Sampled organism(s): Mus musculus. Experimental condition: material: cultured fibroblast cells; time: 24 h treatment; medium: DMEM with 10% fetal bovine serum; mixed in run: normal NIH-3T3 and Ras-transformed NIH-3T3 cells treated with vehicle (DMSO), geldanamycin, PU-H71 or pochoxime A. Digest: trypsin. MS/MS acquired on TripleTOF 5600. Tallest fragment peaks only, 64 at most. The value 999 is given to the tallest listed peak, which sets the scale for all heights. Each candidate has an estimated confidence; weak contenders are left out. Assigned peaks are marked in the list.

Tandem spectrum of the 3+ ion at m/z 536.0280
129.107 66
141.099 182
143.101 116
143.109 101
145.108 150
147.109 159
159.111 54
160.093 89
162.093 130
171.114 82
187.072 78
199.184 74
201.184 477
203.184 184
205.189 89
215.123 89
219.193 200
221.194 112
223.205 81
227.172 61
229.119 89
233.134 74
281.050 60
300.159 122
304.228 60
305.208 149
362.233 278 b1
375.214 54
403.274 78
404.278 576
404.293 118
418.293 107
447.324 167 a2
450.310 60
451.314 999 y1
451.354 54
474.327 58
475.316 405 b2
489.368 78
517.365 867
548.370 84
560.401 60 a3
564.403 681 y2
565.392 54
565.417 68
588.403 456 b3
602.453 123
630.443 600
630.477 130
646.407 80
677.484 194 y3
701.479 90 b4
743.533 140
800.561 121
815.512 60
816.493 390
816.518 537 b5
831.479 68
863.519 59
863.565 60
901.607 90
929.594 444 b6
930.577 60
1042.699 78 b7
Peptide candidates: {"(+304.21)-GLLIDLLIK(+304.21)": "99%"}
Calculated mass: 1605.0690 Da; Backbone bonds with an ion: 8 of 8; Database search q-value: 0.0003; Protein: Rab proteins geranylgeranyltransferase component A 1 (Chm, Q9QXG2); Position in protein: 252-260; Taxon: Mus musculus; Stretches of unproven order: none